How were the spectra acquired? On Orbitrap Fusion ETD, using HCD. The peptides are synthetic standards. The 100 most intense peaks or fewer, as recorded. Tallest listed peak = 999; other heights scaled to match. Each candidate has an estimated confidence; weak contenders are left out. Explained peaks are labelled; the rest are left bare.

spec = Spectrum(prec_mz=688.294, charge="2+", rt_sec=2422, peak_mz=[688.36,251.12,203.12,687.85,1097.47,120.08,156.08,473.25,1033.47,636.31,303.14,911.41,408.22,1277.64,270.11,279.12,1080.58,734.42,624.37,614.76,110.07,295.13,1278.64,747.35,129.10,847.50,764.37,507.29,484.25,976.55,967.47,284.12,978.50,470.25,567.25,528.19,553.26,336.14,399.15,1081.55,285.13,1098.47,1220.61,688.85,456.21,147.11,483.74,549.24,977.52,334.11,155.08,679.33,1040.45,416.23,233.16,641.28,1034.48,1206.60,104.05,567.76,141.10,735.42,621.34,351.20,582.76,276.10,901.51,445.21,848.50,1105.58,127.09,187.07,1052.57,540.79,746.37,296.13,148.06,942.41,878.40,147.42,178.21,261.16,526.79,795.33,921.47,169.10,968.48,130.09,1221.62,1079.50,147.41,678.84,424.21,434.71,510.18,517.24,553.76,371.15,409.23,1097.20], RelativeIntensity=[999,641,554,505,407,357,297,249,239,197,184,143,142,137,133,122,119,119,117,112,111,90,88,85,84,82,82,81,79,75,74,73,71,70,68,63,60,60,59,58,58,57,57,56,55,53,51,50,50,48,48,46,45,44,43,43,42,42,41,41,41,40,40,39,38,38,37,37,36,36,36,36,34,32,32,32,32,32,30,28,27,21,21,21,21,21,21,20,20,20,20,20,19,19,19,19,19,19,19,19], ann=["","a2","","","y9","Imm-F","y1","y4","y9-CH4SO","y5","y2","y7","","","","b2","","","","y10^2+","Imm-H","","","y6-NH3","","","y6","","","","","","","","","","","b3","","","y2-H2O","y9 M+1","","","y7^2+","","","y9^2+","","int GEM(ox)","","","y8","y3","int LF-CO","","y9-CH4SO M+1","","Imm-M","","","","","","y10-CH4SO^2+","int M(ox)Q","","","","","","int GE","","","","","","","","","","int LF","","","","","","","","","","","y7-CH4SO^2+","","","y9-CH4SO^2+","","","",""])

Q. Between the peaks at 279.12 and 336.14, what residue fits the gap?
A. The spacing of 57.02 matches glycine (G), whose residue mass is 57.02.

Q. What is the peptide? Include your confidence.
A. FMGEM(ox)QYGLFH (confidence 0.99)

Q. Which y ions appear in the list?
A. y1, y2, y3, y4, y5, y6, y7, y8, y9 and y10.